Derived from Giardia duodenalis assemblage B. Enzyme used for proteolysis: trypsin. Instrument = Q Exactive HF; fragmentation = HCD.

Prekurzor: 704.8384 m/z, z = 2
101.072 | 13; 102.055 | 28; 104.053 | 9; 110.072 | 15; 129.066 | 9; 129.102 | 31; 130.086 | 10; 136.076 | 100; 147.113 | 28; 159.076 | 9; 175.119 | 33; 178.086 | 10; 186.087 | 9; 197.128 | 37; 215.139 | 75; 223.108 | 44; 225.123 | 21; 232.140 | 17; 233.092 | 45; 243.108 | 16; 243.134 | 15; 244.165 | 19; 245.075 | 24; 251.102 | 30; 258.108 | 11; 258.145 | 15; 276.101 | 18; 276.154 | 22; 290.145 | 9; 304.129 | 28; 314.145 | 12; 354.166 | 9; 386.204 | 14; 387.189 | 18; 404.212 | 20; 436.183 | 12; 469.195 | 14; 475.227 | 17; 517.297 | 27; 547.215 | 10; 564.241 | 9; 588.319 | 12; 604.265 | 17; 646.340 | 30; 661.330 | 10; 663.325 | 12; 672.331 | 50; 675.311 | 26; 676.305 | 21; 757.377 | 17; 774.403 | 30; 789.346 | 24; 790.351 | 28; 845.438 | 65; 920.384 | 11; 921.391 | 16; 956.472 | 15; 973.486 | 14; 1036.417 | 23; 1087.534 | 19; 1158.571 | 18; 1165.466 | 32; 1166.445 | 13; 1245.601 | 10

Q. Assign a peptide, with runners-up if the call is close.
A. YSANQAQELQEK, probability 99%

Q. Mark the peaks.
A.
| m/z | ion |
|---|---|
| 136.08 | Y immonium |
| 845.44 | y7+ |
| 233.09 | b2-H2O+ |
| 223.11 | a2+ |
| 129.10 | y1-H2O+ |
| 646.34 | y5+ |
| 774.40 | y6+ |
| 251.10 | b2+ |
| 102.06 | E immonium |
| 304.13 | b3-H2O+ |
| 147.11 | y1+ |
| 517.30 | y4+ |
| 276.15 | y2+ |
| 404.21 | y3+ |
| 1087.53 | y9+ |
| 1158.57 | y10+ |
| 387.19 | y3-NH3+ |
| 757.38 | y6-NH3+ |
| 243.11 | NQ internal |
| 956.47 | y8-NH3+ |
| 258.15 | y2-H2O+ |
| 973.49 | y8+ |
| 386.20 | y3-H2O+ |
| 101.07 | Q immonium |
| 314.15 | ANQ internal |
| 436.18 | b4+ |
| 258.11 | QE internal |
| 130.09 | y1-NH3+ |
| 1245.60 | y11+ |
| 547.22 | b5-NH3+ |
| 186.09 | AN internal |
| 159.08 | SA internal |
| 564.24 | b5+ |
Looks chimeric with: EIEDMNAENEGR [z=2] - y1+ 175.12, y2+ 232.14, b2+ 243.13, y4+ 475.23, y5+ 604.27, y7+ 789.35, y8+ 920.38